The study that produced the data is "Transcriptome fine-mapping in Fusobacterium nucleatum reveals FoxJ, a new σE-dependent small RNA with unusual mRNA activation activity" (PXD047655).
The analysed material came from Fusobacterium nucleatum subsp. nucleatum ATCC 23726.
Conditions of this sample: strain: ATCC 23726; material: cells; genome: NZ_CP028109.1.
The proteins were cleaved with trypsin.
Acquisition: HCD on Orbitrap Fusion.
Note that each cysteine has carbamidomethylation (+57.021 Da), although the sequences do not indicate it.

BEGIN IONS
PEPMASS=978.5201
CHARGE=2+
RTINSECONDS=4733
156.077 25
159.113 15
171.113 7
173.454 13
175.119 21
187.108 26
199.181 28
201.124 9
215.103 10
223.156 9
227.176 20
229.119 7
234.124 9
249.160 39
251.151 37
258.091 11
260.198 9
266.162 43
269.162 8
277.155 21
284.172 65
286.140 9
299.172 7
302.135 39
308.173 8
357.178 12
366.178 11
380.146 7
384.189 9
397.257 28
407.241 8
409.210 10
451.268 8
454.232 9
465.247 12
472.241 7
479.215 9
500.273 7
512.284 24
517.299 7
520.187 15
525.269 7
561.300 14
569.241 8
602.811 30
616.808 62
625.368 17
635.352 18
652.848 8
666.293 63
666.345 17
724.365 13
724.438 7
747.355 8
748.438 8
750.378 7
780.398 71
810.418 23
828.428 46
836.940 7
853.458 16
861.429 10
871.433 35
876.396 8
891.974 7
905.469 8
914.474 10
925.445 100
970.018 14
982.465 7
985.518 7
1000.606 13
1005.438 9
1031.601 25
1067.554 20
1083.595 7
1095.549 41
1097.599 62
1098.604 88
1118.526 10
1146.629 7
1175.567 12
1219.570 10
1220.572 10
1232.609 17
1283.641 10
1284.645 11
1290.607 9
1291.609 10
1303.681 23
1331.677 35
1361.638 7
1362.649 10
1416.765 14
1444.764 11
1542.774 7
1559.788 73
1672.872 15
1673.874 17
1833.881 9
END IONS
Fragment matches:
284.172: y(2) +HK
397.257: y(3) +L
512.284: y(4) +D
625.368: y(5) +I
724.438: y(6) +V
1031.601: y(9) +GIH
1146.629: y(10) +N(deam)
277.155: b(2) +YI
525.269: b(4) +FT
810.418: b(6) +ER
925.445: b(7) +N(deam)
982.465: b(8) +G
1095.549: b(9) +I
1232.609: b(10) +H
616.808: b(10)++
1331.677: b(11) +V
666.345: b(11)++
1444.764: b(12) +I
1559.788: b(13) +D
780.398: b(13)++
1672.872: b(14) +L
836.940: b(14)++
905.469: b(15)++ +H
266.162: y(2)-H2O
1542.774: b(13)-NH3
828.428: b(14)-NH3++
249.160: a(2)
1067.554: a(9)
1303.681: a(11)
1416.765: a(12)
970.018: prec-NH3++
171.113: int GI
201.124: int ID-CO
223.156: int IH-CO
229.119: int ID
251.151: int IH
286.140: int N(deam)GI
308.173: int GIH
366.178: int DLH
407.241: int GIHV
465.247: int HVID
1673.874: b(14) iso1
Interpretation: YIFTERN(deam)GIHVIDLHK
How sure: 99%
Also possible: none
Mods: deamidation on N7
Elemental formula: C90H138N24O25
Precursor mass error: -0.4 ppm
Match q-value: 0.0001
Observed mass: 1955.026 Da